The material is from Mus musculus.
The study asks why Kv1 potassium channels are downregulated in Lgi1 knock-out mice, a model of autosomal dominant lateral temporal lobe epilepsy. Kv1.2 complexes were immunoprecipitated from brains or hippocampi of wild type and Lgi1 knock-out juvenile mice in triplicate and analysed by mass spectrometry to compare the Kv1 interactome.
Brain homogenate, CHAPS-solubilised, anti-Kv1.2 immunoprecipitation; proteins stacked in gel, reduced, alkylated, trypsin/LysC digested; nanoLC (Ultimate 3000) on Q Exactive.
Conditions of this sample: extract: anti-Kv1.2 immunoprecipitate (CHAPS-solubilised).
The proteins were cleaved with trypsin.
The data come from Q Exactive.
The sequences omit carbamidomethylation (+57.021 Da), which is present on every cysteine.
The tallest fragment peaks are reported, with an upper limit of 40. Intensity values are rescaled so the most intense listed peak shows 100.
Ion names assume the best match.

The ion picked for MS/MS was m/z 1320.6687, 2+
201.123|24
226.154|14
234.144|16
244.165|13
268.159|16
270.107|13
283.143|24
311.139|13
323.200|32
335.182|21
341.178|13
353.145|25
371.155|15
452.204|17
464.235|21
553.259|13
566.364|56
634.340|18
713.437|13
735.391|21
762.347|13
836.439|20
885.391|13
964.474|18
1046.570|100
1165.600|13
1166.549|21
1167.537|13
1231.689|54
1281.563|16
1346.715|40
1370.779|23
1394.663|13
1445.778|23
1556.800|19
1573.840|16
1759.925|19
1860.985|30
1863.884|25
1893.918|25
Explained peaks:
1046.570 y(10)
1231.689 y(12)
1346.715 y(13)
1860.985 y(17)
201.123 internal TV
283.143 a(2)
1445.778 y(14)
464.235 y(4)
735.391 y(7)
836.439 y(8)
1556.800 y(15)-NH3
1759.925 y(16)
634.340 y(6)
234.144 y(2)
1573.840 y(15)
371.155 internal PDGT
226.154 internal KP
1165.600 y(22)²⁺
270.107 internal PDG
762.347 b(7)-H2O
311.139 b(2)
Match: YFPDGTVTWQVDGKPLTTGIETSK, confident, 99%
Modifications: none
Calculated mass: 2639.3119 Da
Precursor error: +4.1 ppm
Intensity explained: 58%
Bonds covered: 13 of 23
Order not shown by the fragments: Y1-F2, P3-V7, G13-K14, P15-L16, G19-I20, E21-T22, S23-K24